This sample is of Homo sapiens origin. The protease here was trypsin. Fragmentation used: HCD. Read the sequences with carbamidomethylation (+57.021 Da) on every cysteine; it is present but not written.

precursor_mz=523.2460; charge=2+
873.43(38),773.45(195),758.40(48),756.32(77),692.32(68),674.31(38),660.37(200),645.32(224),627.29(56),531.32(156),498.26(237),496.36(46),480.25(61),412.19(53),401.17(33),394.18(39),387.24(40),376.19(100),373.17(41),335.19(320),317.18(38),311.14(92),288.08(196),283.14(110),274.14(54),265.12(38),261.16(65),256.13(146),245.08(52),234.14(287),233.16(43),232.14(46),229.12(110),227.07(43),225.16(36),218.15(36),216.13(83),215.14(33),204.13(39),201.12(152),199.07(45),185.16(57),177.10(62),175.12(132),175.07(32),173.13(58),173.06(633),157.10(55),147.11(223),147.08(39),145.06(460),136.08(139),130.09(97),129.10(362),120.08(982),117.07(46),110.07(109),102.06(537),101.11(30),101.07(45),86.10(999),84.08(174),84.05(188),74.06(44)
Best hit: (carb)-EDIFYTSK
Certainty: firm, 99%
Modifications: carbamylation on the N-terminus | Theoretical neutral mass: 1044.4764 Da | Mass error: +1.0 ppm | Measured neutral mass: 1044.477 Da | Residues the ladder does not order: none
Peak assignments:
mz,ion
147.11,y1 +K
234.14,y2 +S
335.19,y3 +T
498.26,y4 +Y
645.32,y5 +F
758.40,y6 +I
873.43,y7 +D
173.06,b1 +(carb)-E
288.08,b2 +D
401.17,b3 +I
129.10,y1-H2O
130.09,y1-NH3
216.13,y2-H2O
317.18,y3-H2O
480.25,y4-H2O
145.06,a1
373.17,a3
201.12,int. DI-CO
229.12,int. DI
233.16,int. IF-CO
261.16,int. IF
265.12,int. YT
283.14,int. FY-CO
311.14,int. FY
376.19,int. DIF
394.18,int. FYT-H2O
412.19,int. FYT
74.06,T immonium
84.05,E-H2O immonium
84.08,K-NH3 immonium
86.10,L/I immonium
101.11,K immonium
102.06,E immonium
120.08,F immonium
136.08,Y immonium